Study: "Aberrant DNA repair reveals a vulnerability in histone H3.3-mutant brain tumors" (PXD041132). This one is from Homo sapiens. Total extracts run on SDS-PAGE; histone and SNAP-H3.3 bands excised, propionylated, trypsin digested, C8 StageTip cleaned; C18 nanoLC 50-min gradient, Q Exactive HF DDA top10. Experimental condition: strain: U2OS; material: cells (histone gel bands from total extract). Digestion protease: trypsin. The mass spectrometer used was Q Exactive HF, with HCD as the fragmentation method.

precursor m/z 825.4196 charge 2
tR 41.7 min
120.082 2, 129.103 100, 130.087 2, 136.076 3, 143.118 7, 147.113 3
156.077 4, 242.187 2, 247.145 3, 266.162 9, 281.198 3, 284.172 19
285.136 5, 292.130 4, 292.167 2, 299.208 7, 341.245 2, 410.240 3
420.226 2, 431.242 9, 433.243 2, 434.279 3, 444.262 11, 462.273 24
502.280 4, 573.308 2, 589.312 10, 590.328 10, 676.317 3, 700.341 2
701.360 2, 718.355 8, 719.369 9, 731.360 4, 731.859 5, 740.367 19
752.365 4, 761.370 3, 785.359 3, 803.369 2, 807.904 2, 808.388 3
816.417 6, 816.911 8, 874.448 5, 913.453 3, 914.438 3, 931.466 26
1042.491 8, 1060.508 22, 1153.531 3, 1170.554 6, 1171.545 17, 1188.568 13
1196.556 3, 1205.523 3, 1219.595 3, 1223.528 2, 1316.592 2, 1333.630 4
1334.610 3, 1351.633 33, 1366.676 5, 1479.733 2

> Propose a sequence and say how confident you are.
#1 GLKYQEGGVESAFHK - 99%

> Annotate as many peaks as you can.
{"immonium F": 120.082, "y1-H2O": 129.103, "y1-NH3": 130.087, "immonium Y": 136.076, "a2": 143.118, "y1": 147.113, "internal-LK": 242.187, "y2-H2O": 266.162, "b3-H2O": 281.198, "y2": 284.172, "internal-FH": 285.136, "internal-YQ": 292.130, "internal-KY": 292.167, "b3": 299.208, "internal-KYQ": 420.226, "y3": 431.242, "a4": 434.279, "b4-H2O": 444.262, "b4": 462.273, "y4": 502.280, "b5-NH3": 573.308, "y5": 589.312, "b5": 590.328, "y12^2": 676.317, "y6-H2O": 700.341, "b6-H2O": 701.360, "y6": 718.355, "b6": 719.369, "y13-H2O^2": 731.360, "y13-NH3^2": 731.859, "y13^2": 740.367, "b14^2": 752.365, "prec-H2O^2": 816.417, "prec-NH3^2": 816.911, "y8": 874.448, "y9-H2O": 913.453, "y9-NH3": 914.438, "y9": 931.466, "y10-H2O": 1042.491, "y10": 1060.508, "y11-H2O": 1170.554, "y11-NH3": 1171.545, "y11": 1188.568, "b12": 1219.595, "y12-H2O": 1333.630, "y12-NH3": 1334.610, "y12": 1351.633, "b13": 1366.676, "y13": 1479.733}

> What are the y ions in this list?
y1, y2, y3, y4, y5, y6, y8, y9, y10, y11, y12 and y13.